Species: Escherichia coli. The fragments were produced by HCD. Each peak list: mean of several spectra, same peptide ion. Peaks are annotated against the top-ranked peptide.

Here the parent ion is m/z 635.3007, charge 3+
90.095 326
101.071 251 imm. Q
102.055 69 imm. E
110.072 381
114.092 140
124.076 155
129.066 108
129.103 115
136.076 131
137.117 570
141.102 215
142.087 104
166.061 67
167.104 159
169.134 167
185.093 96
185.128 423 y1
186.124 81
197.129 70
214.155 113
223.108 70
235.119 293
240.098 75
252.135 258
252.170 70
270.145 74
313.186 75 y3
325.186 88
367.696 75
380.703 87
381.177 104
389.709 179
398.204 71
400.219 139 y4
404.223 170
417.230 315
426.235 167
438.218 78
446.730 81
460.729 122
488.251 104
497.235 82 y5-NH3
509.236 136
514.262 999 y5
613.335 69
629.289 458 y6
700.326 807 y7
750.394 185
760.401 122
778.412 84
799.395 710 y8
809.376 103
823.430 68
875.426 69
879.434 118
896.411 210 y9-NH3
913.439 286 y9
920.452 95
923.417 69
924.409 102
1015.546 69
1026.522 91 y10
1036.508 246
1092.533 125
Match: MIQEQTM[+15.9949]LNVADNSGAR[+10.0083]
Confidence: 65%
Close rivals: M[+15.9949]IQEQTMLNVADNSGAR[+10.0083], probability 35%